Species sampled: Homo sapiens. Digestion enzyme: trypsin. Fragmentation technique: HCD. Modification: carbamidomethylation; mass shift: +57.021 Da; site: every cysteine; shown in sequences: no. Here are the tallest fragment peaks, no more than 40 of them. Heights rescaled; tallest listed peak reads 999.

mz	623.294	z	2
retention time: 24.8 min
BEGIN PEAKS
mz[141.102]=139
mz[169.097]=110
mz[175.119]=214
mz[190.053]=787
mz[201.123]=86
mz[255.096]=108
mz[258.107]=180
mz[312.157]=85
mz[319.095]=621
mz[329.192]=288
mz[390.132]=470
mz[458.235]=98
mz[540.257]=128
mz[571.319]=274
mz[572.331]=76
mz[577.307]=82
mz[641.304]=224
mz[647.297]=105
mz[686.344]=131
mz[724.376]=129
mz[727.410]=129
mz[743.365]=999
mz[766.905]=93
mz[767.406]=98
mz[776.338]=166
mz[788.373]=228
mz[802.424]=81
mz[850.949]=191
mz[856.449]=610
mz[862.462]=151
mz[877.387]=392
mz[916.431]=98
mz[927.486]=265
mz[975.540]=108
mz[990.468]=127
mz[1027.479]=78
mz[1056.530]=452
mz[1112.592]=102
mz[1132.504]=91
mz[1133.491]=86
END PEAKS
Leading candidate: (ac)-M(ox)EALGDLEGPR
Probability correct: 99%
Other candidates: -
PTMs: acetylation on the N-terminus and oxidation on M1
Monoisotopic mass: 1244.5707 Da
Bonds covered: 9 of 10
Protein: MFS-type transporter SLC18B1 (SLC18B1, Q6NT16)
Species: Homo sapiens
Residues whose order the peaks leave open: G9-P10
Matched peaks: 743.365 [y(7)], 190.053 [b(1)], 319.095 [b(2)], 856.449 [y(8)], 390.132 [b(3)], 1056.530 [y(10)], 329.192 [y(3)], 571.319 [y(5)], 927.486 [y(9)], 175.119 [y(1)], 686.344 [y(6)], 255.096 [b(2)-CH4SO], 458.235 [y(4)]